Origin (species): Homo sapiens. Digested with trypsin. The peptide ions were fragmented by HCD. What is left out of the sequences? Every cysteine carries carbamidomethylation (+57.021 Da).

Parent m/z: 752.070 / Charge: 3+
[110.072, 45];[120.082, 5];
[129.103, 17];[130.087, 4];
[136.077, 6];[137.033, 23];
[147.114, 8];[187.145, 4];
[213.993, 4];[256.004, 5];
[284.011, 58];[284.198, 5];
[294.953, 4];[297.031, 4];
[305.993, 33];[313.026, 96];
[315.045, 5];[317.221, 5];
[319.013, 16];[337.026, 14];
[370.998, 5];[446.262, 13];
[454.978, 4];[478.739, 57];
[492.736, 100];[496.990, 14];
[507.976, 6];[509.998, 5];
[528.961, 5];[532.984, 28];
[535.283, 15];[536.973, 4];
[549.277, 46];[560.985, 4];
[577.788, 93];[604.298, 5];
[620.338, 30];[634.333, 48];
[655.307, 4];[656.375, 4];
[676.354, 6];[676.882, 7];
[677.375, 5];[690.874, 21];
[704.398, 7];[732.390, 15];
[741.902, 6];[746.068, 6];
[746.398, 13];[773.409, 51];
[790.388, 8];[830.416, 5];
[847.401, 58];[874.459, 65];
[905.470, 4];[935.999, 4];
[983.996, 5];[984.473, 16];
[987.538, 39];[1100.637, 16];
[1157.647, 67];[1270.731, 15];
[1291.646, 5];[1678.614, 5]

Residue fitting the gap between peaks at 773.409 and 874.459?
Here the gap is 101.050, a match for threonine (T) with its residue mass of 101.048.

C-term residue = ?
The residue is lysine (K).

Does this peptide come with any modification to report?
None.

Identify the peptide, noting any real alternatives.
RNWFWGHLGLITPTEEGLK
Probability correct: 0.99

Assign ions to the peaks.
imm. H at 110.072 | imm. F at 120.082 | y1-H2O+ at 129.103 | y1-NH3+ at 130.087 | b2++ at 136.077 | y1+ at 147.114 | internal LGL at 284.198 | y3+ at 317.221 | y4+ at 446.262 | b7++ at 492.736 | b8++ at 549.277 | b9++ at 577.788 | b4+ at 604.298 | b10++ at 634.333 | y6+ at 676.354 | b11++ at 690.874 | y13++ at 704.398 | b12-H2O++ at 732.390 | prec-H2O+++ at 746.068 | prec-NH3+++ at 746.398 | y7+ at 773.409 | b5+ at 790.388 | b6+ at 847.401 | y8+ at 874.459 | y17-NH3++ at 983.996 | b7+ at 984.473 | y9+ at 987.538 | y10+ at 1100.637 | y11+ at 1157.647 | y12+ at 1270.731

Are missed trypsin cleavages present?
It contains 1, located after R1.

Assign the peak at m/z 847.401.
The peak at m/z 847.401 comes from b6+, that is, the first 6 residues (RNWFWG), charge 1+.

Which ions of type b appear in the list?
b2, b4, b5, b6, b7, b8, b9, b10 and b11.